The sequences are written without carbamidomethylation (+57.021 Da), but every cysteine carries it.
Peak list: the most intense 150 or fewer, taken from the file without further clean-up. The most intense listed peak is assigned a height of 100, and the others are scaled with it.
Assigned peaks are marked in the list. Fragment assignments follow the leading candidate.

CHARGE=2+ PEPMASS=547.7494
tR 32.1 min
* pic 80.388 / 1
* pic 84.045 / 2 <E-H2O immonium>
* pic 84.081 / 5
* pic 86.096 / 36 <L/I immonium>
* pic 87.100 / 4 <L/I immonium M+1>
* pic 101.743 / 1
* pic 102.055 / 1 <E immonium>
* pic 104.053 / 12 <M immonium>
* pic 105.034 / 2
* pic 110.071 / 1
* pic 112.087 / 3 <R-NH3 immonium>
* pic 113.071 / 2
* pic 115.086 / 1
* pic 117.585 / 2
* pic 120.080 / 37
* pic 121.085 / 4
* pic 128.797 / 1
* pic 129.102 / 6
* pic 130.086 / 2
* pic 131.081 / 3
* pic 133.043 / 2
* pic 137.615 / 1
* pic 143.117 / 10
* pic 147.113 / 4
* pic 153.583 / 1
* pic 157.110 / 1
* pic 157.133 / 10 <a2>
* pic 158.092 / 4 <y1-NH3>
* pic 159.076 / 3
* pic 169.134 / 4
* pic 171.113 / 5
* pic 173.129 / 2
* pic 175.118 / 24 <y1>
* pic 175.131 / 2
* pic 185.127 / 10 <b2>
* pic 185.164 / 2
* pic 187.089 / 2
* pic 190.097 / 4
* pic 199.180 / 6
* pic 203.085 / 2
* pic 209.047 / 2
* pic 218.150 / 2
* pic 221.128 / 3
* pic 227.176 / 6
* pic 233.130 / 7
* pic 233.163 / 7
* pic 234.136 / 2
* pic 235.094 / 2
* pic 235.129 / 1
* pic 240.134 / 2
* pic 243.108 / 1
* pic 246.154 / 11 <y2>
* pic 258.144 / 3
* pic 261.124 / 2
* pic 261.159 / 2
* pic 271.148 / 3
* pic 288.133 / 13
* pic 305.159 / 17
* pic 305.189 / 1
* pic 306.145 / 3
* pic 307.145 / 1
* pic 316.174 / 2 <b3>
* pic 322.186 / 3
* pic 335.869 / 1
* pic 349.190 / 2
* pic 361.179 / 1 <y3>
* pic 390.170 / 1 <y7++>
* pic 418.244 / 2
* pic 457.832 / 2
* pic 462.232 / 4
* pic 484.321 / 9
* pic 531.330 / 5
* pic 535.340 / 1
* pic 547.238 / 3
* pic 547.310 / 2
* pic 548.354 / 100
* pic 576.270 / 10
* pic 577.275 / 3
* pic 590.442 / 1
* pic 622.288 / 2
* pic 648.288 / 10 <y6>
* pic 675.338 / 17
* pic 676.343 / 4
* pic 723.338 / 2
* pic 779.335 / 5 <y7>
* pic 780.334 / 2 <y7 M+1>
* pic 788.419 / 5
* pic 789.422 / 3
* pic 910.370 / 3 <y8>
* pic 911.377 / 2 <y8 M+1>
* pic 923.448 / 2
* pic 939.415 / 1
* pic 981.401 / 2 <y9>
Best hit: LAMMTGEDAR
Confidence in the match: 99%
Also possible: none found
Modifications: none; Bond coverage: 7 of 9; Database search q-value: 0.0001; From protein: DNA-directed RNA polymerase subunit omega (rpoZ, A0A0K2GC18); Position in protein: 87-96; Order not shown by the fragments: T5-E7

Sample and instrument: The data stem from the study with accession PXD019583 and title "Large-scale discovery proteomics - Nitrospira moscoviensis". Species of origin: Nitrospira moscoviensis. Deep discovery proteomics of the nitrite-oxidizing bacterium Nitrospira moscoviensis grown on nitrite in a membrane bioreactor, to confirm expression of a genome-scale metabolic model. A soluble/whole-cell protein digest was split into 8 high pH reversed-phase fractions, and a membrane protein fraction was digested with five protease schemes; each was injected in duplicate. Sample conditions: run type: fraction series; strain: M-1; genome: NZ_CP011801.1; material: cells; medium: NOB mineral salts medium with nitrite; setting: membrane bioreactor, steady state; extract: soluble protein fraction, high pH reversed-phase fractionated; fraction: high pH fraction 4. Proteins were cut into peptides with trypsin. For these measurements the instrument was Q Exactive.